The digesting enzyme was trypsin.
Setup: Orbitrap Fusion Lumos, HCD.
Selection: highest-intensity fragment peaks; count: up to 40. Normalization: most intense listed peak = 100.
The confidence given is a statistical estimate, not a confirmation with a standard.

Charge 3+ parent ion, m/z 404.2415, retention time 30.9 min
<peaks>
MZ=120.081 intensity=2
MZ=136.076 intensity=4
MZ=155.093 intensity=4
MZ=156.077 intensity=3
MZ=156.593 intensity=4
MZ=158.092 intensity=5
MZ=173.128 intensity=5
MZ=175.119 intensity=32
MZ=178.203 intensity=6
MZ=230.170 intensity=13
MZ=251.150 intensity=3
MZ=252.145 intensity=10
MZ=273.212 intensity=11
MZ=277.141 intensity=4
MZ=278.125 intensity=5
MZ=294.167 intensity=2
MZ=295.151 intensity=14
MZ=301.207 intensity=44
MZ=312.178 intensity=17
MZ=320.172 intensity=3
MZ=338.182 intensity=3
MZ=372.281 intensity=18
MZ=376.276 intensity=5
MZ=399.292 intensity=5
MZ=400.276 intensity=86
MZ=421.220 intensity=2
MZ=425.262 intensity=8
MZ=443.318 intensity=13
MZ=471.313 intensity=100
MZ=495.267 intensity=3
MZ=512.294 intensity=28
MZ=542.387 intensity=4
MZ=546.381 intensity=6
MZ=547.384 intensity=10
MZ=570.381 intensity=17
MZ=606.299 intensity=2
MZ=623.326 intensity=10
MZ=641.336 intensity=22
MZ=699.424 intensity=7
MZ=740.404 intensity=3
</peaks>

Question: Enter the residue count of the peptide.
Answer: Residues: 9.

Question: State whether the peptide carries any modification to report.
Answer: Yes, a TMT 6/10/11-plex tag on the N-terminus.

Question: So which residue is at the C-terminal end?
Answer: Arginine, symbol R.

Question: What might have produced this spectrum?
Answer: [TMT6plex]-AVAVESIHR
Certainty: 0.99
Alternative assignments: n/a

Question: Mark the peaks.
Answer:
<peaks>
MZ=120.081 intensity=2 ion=?
MZ=136.076 intensity=4 ion=?
MZ=155.093 intensity=4 ion=?
MZ=156.077 intensity=3 ion=?
MZ=156.593 intensity=4 ion=y2^2
MZ=158.092 intensity=5 ion=y1-NH3
MZ=173.128 intensity=5 ion=?
MZ=175.119 intensity=32 ion=y1
MZ=178.203 intensity=6 ion=?
MZ=230.170 intensity=13 ion=cleaved tag
MZ=251.150 intensity=3 ion=int IH
MZ=252.145 intensity=10 ion=?
MZ=273.212 intensity=11 ion=a1
MZ=277.141 intensity=4 ion=?
MZ=278.125 intensity=5 ion=?
MZ=294.167 intensity=2 ion=y2-H2O
MZ=295.151 intensity=14 ion=y2-NH3
MZ=301.207 intensity=44 ion=b1
MZ=312.178 intensity=17 ion=y2
MZ=320.172 intensity=3 ion=int SIH-H2O
MZ=338.182 intensity=3 ion=int SIH
MZ=372.281 intensity=18 ion=a2
MZ=376.276 intensity=5 ion=?
MZ=399.292 intensity=5 ion=?
MZ=400.276 intensity=86 ion=b2
MZ=421.220 intensity=2 ion=?
MZ=425.262 intensity=8 ion=y3
MZ=443.318 intensity=13 ion=a3
MZ=471.313 intensity=100 ion=b3
MZ=495.267 intensity=3 ion=y4-NH3
MZ=512.294 intensity=28 ion=y4
MZ=542.387 intensity=4 ion=a4
MZ=546.381 intensity=6 ion=?
MZ=547.384 intensity=10 ion=?
MZ=570.381 intensity=17 ion=b4
MZ=606.299 intensity=2 ion=?
MZ=623.326 intensity=10 ion=y5-H2O
MZ=641.336 intensity=22 ion=y5
MZ=699.424 intensity=7 ion=b5
MZ=740.404 intensity=3 ion=y6
</peaks>

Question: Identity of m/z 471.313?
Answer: The annotation at m/z 471.313 is b3, which stands for the first 3 residues (AVA), charge 1+.

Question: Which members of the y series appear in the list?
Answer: y1, y2, y3, y4, y5 and y6.

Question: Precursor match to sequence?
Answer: The calculated m/z comes out at 404.2417, for an error of -0.5 ppm.